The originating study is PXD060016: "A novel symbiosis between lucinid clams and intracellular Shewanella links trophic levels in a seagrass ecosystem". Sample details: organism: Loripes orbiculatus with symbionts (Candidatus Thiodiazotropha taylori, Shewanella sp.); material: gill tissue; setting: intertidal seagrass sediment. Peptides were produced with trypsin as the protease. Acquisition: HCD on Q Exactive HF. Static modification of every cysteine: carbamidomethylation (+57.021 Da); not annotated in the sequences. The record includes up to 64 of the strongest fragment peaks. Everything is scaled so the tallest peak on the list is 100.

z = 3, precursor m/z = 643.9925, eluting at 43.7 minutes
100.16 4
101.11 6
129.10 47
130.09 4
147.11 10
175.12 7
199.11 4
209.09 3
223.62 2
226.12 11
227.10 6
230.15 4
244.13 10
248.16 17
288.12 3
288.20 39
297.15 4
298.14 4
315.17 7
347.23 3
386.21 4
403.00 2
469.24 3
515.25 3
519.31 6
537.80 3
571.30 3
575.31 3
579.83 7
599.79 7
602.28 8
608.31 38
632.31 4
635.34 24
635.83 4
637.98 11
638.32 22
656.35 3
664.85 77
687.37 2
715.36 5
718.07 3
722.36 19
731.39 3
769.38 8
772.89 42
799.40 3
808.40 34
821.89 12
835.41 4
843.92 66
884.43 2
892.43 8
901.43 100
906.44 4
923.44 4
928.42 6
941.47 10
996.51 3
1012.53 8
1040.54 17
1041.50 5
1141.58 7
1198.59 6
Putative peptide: KDAATDIPSGNRETGEIR - 0.99
Mods: none; Elemental formula: C78H132N26O31; Calculated monoisotopic mass: 1928.9552 Da; Mass error: +0.3 ppm; Cleavages seen: 10 of 17; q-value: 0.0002; Protein match: Uncharacterized protein (JAZ07_24795, A0A9E4N8T6); Protein positions: 65-82; Neutral mass: 1928.956 Da
Matched peaks:
- a1, 101.11
- y1, 175.12
- b2-H2O, 226.12
- b2-NH3, 227.10
- b2, 244.13
- y2, 288.20
- b3-H2O, 297.15
- b3-NH3, 298.14
- b3, 315.17
- b4, 386.21
- b5-H2O, 469.24
- y5, 575.31
- y11-NH3++, 599.79
- b6, 602.28
- y11++, 608.31
- parent-H2O+++, 637.98
- parent-NH3+++, 638.32
- y12++, 664.85
- a7, 687.37
- b7, 715.36
- y13++, 722.36
- y14++, 772.89
- y15-H2O++, 799.40
- y15++, 808.40
- b16++, 821.89
- y16-NH3++, 835.41
- y16++, 843.92
- y17-H2O++, 892.43
- y17++, 901.43
- y11-NH3, 1198.59